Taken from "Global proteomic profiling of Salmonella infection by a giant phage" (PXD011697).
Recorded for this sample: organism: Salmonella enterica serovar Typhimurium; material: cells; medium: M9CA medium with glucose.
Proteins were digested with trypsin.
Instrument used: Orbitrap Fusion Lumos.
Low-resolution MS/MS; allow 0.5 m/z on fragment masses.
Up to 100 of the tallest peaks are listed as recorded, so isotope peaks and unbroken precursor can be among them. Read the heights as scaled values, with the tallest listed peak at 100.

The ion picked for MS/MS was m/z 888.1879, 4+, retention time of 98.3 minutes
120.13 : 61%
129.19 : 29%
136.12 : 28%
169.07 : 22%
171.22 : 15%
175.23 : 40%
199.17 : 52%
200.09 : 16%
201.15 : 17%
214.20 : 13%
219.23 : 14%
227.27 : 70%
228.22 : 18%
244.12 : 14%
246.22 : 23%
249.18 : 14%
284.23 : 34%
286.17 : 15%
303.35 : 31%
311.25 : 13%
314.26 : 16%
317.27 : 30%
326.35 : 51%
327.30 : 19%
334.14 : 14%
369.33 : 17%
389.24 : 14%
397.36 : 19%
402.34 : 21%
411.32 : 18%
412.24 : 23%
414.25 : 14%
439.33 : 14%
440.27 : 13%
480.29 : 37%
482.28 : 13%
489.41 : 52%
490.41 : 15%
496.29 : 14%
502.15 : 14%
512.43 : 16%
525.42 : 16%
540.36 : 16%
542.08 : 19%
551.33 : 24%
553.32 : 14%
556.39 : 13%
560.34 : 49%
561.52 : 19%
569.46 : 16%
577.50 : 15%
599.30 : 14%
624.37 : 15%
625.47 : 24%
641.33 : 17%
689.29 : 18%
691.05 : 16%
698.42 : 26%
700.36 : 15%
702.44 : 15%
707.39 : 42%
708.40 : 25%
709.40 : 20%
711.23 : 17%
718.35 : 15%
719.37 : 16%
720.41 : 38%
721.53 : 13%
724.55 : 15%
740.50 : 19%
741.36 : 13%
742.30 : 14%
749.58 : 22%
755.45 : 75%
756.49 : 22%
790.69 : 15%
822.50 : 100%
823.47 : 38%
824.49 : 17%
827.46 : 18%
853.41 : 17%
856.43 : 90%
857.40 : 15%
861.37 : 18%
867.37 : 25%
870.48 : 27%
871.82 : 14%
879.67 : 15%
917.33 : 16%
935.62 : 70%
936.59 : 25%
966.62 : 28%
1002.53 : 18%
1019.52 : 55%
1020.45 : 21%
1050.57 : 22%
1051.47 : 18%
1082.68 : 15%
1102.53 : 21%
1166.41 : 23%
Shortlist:
- LIVLGGPAMNIGLGGGAASSM(+15.99)ASGQSDADLDFASVQR	80%
- LIVLGGPAM(+15.99)NIGLGGGAASSMASGQSDADLDFASVQR	10%
Measured neutral mass: 3548.722 Da
Peak annotations (top candidate):
- 120.13: imm F
- 175.23: y1
- 199.17: a2
- 227.27: b2
- 303.35: y2
- 326.35: b3
- 402.34: y3
- 439.33: b4
- 489.41: y4
- 490.41: y4 iso1
- 560.34: y5
- 561.52: y5 iso1
- 707.39: y6
- 708.40: y6 iso1
- 822.50: y7
- 823.47: y7 iso1
- 935.62: y8
- 936.59: y8 iso1
- 966.62: b10
- 1050.57: y9
- 1051.47: y9 iso1